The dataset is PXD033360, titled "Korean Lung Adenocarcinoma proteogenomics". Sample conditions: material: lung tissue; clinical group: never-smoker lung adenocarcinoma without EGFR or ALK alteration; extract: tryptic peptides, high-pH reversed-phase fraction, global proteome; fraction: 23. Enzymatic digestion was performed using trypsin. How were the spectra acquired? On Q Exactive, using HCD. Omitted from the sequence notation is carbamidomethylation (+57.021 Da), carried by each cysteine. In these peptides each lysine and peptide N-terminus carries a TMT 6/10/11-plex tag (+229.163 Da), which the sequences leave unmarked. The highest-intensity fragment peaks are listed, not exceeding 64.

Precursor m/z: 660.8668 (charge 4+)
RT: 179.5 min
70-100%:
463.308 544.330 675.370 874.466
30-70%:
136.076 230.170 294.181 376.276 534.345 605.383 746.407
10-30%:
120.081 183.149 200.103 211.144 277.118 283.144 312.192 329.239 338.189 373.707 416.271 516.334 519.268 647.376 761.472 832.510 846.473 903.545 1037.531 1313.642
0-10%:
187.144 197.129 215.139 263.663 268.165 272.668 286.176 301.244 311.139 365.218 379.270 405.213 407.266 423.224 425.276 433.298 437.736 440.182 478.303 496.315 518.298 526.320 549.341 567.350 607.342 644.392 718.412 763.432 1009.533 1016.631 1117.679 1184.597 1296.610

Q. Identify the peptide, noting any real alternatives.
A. VSQMAQYFEPLTLAAVGAASK 99%

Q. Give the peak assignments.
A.
120.081	F immonium
136.076	Y immonium
183.149	internal-PL-CO
187.144	internal-LT-CO
197.129	internal-LT-H2O
200.103	internal-AQ
211.144	internal-PL
215.139	internal-LT
230.170	whole tag
268.165	internal-TLA-H2O
277.118	internal-FE
283.144	internal-YF-CO
286.176	internal-TLA
294.181	internal-PLT-H2O
301.244	a1
311.139	internal-YF
312.192	internal-PLT
329.239	b1
376.276	y1
416.271	b2
425.276	internal-PLTL
440.182	internal-YFE
463.308	y2
496.315	internal-PLTLA
516.334	a3
526.320	b3-H2O
534.345	y3
544.330	b3
567.350	internal-PLTLAA
605.383	y4
644.392	y5-H2O
647.376	a4
675.370	b4
718.412	a5
746.407	b5
761.472	y6
832.510	y7
846.473	a6
874.466	b6
903.545	y8
1009.533	a7
1016.631	y9
1037.531	b7
1117.679	y10
1184.597	b8
1296.610	b9-NH3
1313.642	b9

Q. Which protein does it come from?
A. Talin-1 (TLN1, Q9Y490), residues 1731 to 1751.

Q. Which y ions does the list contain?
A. y1, y2, y3, y4, y6, y7, y8, y9 and y10.

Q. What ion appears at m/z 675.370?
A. That peak, m/z 675.370, is b4: the first 4 residues (VSQM), charge 1+.

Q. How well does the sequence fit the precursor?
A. Expected m/z 660.8672; deviation -0.7 ppm.